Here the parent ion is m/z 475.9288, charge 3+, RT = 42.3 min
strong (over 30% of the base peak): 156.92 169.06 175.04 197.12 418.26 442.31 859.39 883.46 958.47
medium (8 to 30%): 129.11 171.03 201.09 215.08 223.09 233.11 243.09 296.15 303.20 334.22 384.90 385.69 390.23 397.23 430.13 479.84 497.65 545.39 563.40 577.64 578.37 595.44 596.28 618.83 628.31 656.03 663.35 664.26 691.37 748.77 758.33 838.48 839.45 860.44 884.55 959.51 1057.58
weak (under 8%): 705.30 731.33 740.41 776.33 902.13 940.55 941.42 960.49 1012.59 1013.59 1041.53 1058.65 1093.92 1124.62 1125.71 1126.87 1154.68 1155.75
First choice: ASIPVVTYYERK [0.90]
Mods: none; Precursor mass error: -1.3 ppm; Matched intensity: 27%; Taxon: Mus musculus
Peak labels:
y7: 958.47
y6: 859.39
y7+i: 959.51
y1-18: 129.11
y9^2: 577.64
y6+i: 860.44
y4: 595.44
y7^2: 479.84
y9^3: 385.69
b9^2: 497.65
y8: 1057.58
y6^2: 430.13
y2: 303.20
y5: 758.33
y7-17: 941.42
y5-18: 740.41
y8+i: 1058.65
y7-18: 940.55
y9: 1154.68

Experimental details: The sample under study is from Mus musculus. Sample conditions: strain: Swiss; material: brain synaptic membrane fraction; time: postnatal day 15. The protease used was trypsin. Fragmentation was carried out by HCD, with Orbitrap Fusion as the instrument. Fragment tolerance: 0.5 m/z.